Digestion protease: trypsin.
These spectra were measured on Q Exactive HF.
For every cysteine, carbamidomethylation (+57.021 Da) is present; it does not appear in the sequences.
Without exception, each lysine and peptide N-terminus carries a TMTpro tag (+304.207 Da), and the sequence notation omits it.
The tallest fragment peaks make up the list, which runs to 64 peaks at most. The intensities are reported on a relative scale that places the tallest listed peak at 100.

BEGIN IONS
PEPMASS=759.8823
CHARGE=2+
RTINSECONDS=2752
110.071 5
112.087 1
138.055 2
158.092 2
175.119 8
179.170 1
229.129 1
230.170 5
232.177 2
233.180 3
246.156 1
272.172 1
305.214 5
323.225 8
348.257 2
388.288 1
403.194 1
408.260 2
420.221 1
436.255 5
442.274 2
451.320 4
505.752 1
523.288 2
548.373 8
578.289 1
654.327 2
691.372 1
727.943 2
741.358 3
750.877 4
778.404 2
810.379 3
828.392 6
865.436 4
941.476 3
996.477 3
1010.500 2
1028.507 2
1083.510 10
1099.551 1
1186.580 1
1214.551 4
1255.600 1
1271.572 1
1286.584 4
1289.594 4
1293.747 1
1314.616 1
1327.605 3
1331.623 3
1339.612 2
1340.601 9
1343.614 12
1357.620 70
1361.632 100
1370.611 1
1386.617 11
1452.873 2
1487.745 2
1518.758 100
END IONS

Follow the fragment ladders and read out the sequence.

Precursor record: m/z 759.8823 | charge 2+ | neutral mass 1517.750 Da.

Series: y; read from: C-terminus; start: water plus a proton (19.018):
y1 175.119: +156.101 = R
y2 246.156: +71.037 = A
y4 420.221: +174.065 = a mass that would fit S + S
y6 578.289: +158.068 = a gap (could be A + S, or G + T, in either order)
y7 691.372: +113.083 = L/I
y8 778.404: +87.032 = S
y9 865.436: +87.032 = S
y10 996.477: +131.041 = M
y11 1083.510: +87.033 = S
Last y ion to whole peptide (MH+): 435.25 = M with the terminal +304.21

The b ions, taken from the N-terminus, build up from a proton (1.007):
b1 436.255: +435.248 = M with the terminal +304.21
b2 523.288: +87.033 = S
b3 654.327: +131.039 = M
b4 741.358: +87.031 = S
b5 828.392: +87.034 = S
b6 941.476: +113.084 = L/I
b7 1028.507: +87.031 = S
b8 1099.551: +71.044 = A
b9 1186.580: +87.029 = S
How far from the last b ion to MH+ minus water? 314.17 = a gap (residues unknown)

From b 1186.580, y 246.156 and the neutral mass: 87.03 = S

This spectrum was matched to MSMSSISASSAR, which has a computed mass of 1517.750 Da. Note that the steps do not separate L from I.

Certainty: confident
Fragment ions:
imm(R-NH3) 112.087
y1-NH3 158.092
y1 175.119
y2-NH3 229.129
y2 246.156
intact tag 305.214
y4-NH3 403.194
a1 408.260
y4 420.221
b1 436.255
b2 523.288
y6 578.289
b3 654.327
y7 691.372
b4 741.358
p-H2O^2 750.877
y8 778.404
b5-H2O 810.379
b5 828.392
y9 865.436
b6 941.476
y10 996.477
b7-H2O 1010.500
b7 1028.507
y11 1083.510
b8 1099.551
b9 1186.580
b10-H2O 1255.600
p 1518.758